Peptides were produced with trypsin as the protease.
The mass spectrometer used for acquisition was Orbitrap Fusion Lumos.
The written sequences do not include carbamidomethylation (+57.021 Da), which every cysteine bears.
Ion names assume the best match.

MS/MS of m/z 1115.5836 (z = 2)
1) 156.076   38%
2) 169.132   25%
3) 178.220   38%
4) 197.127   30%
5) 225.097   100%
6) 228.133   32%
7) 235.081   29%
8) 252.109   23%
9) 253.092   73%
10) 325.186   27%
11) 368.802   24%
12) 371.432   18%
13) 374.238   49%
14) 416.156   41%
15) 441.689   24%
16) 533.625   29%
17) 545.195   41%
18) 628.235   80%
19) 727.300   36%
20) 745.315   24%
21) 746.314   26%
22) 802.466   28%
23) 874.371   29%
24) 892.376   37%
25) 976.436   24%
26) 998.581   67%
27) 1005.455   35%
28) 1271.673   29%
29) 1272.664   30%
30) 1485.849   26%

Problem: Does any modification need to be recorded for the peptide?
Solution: Yes. Modification list: deamidation on N1.

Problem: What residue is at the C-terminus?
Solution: Lysine, K.

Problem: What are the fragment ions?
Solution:
* 169.132 = int(PV-CO)
* 197.127 = int(PV)
* 225.097 = a2
* 228.133 = int(LN)
* 235.081 = b2-H2O
* 253.092 = b2
* 325.186 = int(LNP)
* 374.238 = y3
* 416.156 = b3
* 545.195 = b4
* 628.235 = b5-H2O
* 727.300 = b6-H2O
* 745.315 = b6
* 802.466 = y7
* 874.371 = b7-H2O
* 892.376 = b7
* 998.581 = y9
* 1005.455 = b8
* 1485.849 = y13

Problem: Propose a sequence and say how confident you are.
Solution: N(deam)HYETVFILNPVLSEVQVK
Confidence: 0.98
Other possibilities: -